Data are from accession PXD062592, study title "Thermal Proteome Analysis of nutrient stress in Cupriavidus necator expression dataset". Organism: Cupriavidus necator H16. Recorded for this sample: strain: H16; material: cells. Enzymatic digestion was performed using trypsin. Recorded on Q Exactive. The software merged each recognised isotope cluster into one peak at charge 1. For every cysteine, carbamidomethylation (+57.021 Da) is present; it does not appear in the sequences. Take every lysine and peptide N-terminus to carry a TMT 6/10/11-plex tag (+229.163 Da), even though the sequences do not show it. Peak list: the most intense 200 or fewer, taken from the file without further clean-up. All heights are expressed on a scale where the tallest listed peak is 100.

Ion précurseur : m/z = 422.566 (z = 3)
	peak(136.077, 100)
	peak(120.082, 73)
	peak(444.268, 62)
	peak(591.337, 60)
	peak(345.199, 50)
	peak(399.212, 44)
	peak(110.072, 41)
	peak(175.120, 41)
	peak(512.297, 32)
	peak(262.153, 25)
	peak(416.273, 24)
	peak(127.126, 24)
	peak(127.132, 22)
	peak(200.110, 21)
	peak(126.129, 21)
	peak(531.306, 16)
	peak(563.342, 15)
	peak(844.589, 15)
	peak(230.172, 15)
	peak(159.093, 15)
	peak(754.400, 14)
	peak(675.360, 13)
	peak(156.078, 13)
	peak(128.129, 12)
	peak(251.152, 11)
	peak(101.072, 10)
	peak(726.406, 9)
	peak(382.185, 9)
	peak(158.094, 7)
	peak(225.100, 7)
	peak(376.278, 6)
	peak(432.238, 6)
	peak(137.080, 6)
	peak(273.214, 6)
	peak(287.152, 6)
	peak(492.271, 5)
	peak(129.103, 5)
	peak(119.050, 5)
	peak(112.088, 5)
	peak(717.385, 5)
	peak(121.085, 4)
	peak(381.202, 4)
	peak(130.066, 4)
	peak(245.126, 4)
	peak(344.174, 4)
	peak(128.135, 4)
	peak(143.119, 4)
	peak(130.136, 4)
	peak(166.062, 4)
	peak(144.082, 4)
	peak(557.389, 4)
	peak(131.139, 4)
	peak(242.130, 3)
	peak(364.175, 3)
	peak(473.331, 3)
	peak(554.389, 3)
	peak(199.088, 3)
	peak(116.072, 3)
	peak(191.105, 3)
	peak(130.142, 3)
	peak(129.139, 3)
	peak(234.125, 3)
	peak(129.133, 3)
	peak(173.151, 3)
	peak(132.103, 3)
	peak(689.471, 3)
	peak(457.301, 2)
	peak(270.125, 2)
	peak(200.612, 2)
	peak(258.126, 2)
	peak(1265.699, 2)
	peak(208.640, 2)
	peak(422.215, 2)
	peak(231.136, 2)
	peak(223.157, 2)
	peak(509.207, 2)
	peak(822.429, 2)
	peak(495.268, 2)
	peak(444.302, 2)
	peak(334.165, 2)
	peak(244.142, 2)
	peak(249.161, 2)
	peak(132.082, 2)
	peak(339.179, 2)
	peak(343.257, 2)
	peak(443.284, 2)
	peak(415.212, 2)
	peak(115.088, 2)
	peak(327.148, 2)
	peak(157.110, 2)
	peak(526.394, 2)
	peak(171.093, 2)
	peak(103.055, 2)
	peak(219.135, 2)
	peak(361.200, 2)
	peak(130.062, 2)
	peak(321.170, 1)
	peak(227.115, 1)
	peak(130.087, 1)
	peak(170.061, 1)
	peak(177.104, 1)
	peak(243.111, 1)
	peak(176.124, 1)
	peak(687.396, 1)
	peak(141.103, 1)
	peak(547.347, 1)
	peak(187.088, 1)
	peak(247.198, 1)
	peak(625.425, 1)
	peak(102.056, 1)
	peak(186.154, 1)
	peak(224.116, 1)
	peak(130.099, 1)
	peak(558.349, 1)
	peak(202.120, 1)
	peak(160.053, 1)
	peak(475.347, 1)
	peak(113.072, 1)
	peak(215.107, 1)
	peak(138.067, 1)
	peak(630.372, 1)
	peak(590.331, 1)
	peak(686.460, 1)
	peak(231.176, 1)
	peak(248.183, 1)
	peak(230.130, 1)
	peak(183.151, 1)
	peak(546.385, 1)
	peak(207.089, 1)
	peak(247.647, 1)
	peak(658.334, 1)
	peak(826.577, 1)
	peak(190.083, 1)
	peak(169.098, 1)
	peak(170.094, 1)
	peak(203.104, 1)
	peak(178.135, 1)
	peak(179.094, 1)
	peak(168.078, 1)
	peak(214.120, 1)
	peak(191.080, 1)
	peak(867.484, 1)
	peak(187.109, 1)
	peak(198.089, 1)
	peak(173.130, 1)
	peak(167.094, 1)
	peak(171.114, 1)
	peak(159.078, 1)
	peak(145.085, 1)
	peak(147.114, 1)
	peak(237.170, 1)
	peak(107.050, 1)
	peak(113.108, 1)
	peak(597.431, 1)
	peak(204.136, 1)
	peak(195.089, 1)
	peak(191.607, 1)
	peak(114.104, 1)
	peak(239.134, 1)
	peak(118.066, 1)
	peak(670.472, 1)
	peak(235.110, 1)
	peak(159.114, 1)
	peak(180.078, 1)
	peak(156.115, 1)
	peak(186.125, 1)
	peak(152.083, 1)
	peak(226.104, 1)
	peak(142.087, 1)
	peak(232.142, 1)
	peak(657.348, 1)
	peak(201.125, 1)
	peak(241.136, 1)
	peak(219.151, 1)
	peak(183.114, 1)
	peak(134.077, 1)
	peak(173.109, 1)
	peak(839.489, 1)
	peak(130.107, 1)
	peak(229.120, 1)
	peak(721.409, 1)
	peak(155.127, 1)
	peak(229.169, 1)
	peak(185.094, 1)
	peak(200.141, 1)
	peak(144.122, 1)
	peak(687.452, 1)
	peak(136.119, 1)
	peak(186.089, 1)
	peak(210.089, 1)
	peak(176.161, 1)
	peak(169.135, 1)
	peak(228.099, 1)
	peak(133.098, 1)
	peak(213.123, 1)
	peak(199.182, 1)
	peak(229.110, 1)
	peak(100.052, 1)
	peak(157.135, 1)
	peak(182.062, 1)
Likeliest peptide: DVFYLHSR
ID confidence: 0.99
Other possibilities: -
Molecular formula: C56[13C]4H89N14[15N]O15
Calculated mass: 1264.6767 Da
Intensity explained: 74%
Backbone bonds with an ion: 7 of 7
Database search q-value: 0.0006
Cleavage: one end was not made by the enzyme
Ions assigned:
ion	m/z
y1	175.120
y2	262.153
y3	399.212
y3++	200.110
y4	512.297
y5	675.360
y6	822.429
b1	345.199
b2	444.268
b3	591.337
b4	754.400
b5	867.484
y1-H2O	157.110
y1-NH3	158.094
y2-H2O	244.142
y2-NH3	245.126
y3-H2O	381.202
y3-NH3	382.185
y3-H2O++	191.105
y4-NH3	495.268
y4-H2O++	247.647
y5-H2O	657.348
y5-NH3	658.334
a2	416.273
a3	563.342
a4	726.406
a5	839.489
parent	1265.699
internal-HS-H2O	207.089
internal-LH-CO	223.157
internal-HS	225.100
internal-LH	251.152
Imm-H	110.072
Imm-R-NH3	112.088
Imm-F	120.082
Imm-Y	136.077
intact tag	230.172
reporter	126.129
reporter	127.126
reporter	127.132
reporter	128.129
reporter	128.135
reporter	129.133
reporter	129.139
reporter	130.136
reporter	130.142
reporter	131.139
Imm-F isotope	121.085
Imm-Y isotope	137.080
y1 isotope	176.124
y3-H2O++ isotope	191.607
y3++ isotope	200.612
internal-HS isotope	226.104
intact tag isotope	231.176